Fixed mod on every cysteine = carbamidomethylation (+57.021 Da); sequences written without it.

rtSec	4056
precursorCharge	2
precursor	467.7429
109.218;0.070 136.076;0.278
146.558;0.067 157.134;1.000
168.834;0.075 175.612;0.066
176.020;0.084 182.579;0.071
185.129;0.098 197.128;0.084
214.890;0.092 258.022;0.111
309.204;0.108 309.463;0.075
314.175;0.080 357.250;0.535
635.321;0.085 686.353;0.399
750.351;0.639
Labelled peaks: 357.250 = y3 +PLK | 635.321 = y5 +MM[Oxidation] | 750.351 = y6 +D | 185.129 = b2 +AI | 686.353 = y6-CH4SO | 157.134 = a2
First choice: AIDMM[Oxidation]PLK [low]; alternatively AIDM[Oxidation]MPLK [low]
Localization is not certain.
Precursor neutral mass: 933.471 Da

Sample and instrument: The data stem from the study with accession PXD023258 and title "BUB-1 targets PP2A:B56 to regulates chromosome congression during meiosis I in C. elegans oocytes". Sample: Caenorhabditis elegans. Experimental condition: material: embryo extract; genotype: endogenous GFP-tagged BUB-1; treatment: GFP nanobody pull-down. Enzyme used for proteolysis: trypsin. Analysis was carried out on Q Exactive Plus.